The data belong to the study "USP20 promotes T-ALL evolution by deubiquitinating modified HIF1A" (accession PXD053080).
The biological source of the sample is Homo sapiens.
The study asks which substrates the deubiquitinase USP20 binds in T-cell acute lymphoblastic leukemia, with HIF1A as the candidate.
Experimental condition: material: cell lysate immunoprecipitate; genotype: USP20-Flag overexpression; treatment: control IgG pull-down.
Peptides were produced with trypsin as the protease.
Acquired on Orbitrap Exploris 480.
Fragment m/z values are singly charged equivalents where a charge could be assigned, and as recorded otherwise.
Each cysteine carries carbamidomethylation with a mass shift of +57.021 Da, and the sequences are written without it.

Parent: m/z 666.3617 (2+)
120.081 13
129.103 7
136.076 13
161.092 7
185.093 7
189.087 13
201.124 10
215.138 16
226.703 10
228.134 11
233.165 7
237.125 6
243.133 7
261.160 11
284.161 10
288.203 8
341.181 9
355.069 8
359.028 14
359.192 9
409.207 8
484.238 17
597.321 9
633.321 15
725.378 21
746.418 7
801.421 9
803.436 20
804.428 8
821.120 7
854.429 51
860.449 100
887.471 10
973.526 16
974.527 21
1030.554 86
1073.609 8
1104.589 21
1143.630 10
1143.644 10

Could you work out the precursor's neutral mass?
It is 1330.709 Da, since (m/z − 1.00728) × 2 gives that value.

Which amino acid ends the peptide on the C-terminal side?
R, arginine.

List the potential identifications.
TSIGLGGLTDELR
Certainty: secure, 99%

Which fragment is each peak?
161.092 is a2, 189.087 is b2, 201.124 is internal SI, 215.138 is internal LT, 228.134 is internal GLG, 243.133 is internal EL, 284.161 is b3-H2O, 288.203 is y2, 341.181 is b4-H2O, 359.192 is b4, 633.321 is y5, 746.418 is y6, 803.436 is y7, 860.449 is y8, 973.526 is y9, 1030.554 is y10, 1143.644 is y11

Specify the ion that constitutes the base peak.
m/z 860.449 is identified as y8, representing the last 8 residues (GGLTDELR), charge 1+.

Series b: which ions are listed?
b2 and b4.

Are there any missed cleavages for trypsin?
Missed sites: 0.